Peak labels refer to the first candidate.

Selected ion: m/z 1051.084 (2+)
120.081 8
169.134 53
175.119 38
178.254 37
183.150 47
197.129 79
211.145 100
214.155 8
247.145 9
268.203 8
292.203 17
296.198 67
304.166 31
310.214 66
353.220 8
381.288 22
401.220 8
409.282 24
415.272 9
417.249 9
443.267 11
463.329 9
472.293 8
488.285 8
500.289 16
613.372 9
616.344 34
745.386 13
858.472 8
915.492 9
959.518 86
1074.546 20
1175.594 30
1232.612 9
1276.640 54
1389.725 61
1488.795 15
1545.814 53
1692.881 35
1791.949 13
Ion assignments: 120.081 -> imm(F); 169.134 -> internal PV-CO; 175.119 -> y1; 183.150 -> a2; 197.129 -> internal PV; 211.145 -> b2; 247.145 -> internal VF; 292.203 -> b3-H2O; 296.198 -> internal PVV; 304.166 -> y2; 310.214 -> b3; 381.288 -> a4; 409.282 -> b4; 417.249 -> y3; 443.267 -> internal PVVF; 488.285 -> y4; 500.289 -> internal PVVFG; 613.372 -> b6; 616.344 -> y5; 745.386 -> y6; 858.472 -> y7; 959.518 -> y8; 1074.546 -> y9; 1175.594 -> y10; 1276.640 -> y11; 1389.725 -> y12; 1488.795 -> y13; 1545.814 -> y14; 1692.881 -> y15; 1791.949 -> y16
Sequence: LPVVFGVLTTDTIEQAIER (prob. 0.99)
Theoretical neutral mass: 2100.1467 Da; Explained intensity: 90%; Cleavages seen: 17 of 18; Protein match: 6,7-dimethyl-8-ribityllumazine synthase (ribH, B8FXB6); Protein positions: 109-127; Measured neutral mass: 2100.153 Da; Residues whose order the peaks leave open: L1-P2

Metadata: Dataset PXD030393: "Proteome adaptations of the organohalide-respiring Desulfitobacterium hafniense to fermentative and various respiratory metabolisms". Sample: Desulfitobacterium hafniense DCB-2. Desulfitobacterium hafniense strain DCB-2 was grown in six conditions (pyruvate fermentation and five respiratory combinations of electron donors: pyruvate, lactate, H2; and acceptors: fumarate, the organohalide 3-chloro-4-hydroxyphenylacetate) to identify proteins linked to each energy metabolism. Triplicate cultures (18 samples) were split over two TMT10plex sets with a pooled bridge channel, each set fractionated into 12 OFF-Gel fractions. Recorded for this sample: strain: DCB-2; material: cells; extract: OFF-Gel peptide fraction; fraction: 01. Cleavage enzyme: trypsin. The peptide ions were fragmented by HCD; the mass spectrometer was Orbitrap Fusion Lumos.